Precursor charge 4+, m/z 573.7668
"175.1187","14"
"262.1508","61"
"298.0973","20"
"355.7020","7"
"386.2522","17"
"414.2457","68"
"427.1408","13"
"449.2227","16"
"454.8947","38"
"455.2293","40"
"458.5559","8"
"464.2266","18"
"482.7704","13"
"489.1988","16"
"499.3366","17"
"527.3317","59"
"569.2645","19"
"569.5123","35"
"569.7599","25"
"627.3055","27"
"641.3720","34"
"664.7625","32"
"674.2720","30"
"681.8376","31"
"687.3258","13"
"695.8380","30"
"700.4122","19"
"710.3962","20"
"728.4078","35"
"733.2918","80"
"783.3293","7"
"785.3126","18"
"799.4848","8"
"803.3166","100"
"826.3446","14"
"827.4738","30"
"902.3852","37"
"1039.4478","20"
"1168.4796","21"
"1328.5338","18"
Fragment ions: {"175.12": "y1+ +R", "262.15": "y2+ +S", "674.27": "y6+", "803.32": "y7+ +E", "902.39": "y8+ +V", "1039.45": "y9+ +H", "1168.48": "y10+ +E", "664.76": "y11++ +C(cam)", "733.29": "y12++ +H", "489.20": "y12+++", "826.34": "y14++ +SV", "414.25": "b4+", "527.33": "b5+ +L", "641.37": "b6+ +N", "728.41": "b7+ +S", "827.47": "b8+ +V", "482.77": "b9++ +H", "627.31": "b11++ +C(cam)E", "695.84": "b12++ +H", "464.23": "b12+++", "785.31": "y7-H2O+", "710.40": "b7-H2O+", "355.70": "b7-H2O++", "687.33": "b12-NH3++", "386.25": "a4+", "499.34": "a5+", "700.41": "a7+", "569.26": "precursor-H2O++++", "569.51": "precursor-NH3++++", "298.10": "internal HC(cam)", "427.14": "internal HC(cam)E", "569.76": "precursor-NH3++++ isotope"}
Shortlist:
  RVSALNSVHC(cam)EHVED(-h2o)EGESR | 70%
  RVSALNSVHC(cam)EHVEDE(-h2o)GESR | 10%
  RVSALNSVHC(cam)EHVEDEGE(-h2o)SR | 10%
  something else | 10%
The peaks do not settle the modification site.
Source protein: Acetyl-CoA carboxylase 1 (ACACA, Q13085)
Protein positions: 1760-1779
Measured neutral mass: 2291.038 Da

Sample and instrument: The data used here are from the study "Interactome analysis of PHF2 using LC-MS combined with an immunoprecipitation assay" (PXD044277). This one is from Homo sapiens. Experimental condition: strain: HepG2; material: cells; genotype: overexpression of Flag/SBP-tagged PHF2; extract: streptavidin affinity pull-down; treatment: bait: Flag/SBP-PHF2. The digestion used trypsin. The measurements used Q Exactive as the mass spectrometer and HCD for fragmentation.